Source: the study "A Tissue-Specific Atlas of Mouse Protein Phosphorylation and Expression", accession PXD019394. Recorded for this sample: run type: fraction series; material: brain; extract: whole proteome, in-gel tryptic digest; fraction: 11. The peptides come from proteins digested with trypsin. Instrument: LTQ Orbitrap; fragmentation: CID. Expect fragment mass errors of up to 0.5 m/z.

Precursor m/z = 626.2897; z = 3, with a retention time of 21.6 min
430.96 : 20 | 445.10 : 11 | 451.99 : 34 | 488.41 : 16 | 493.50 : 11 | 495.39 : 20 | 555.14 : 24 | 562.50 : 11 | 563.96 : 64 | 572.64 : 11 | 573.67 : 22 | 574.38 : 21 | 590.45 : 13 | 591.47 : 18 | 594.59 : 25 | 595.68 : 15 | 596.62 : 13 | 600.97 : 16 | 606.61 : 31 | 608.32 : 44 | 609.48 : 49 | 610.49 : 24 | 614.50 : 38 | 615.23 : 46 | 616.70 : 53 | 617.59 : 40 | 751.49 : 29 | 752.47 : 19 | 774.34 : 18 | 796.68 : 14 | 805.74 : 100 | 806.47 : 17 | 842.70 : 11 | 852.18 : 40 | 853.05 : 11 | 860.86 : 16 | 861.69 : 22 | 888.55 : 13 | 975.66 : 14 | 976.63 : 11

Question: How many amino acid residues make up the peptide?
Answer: Number of residues: 15.

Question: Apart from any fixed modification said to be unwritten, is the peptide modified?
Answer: Yes. Present: cyclisation to pyroglutamate on the N-terminus.

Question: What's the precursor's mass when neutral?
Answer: The neutral mass is 1875.847 Da, from (m/z − 1.00728) × 3.

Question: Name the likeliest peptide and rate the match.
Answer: [-17.0265]-QRPQEEHSPEESERR
Assignment confidence: almost certain
Alternative assignments: nothing close

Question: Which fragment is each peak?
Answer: 451.99 (y_7 2+), 495.39 (y_8 2+), 563.96 (y_9 2+), 805.74 (y_13 2+), 751.49 (b_6), 888.55 (b_7), 445.10 (b_7 2+), 488.41 (b_8 2+), 852.18 (b_14 2+)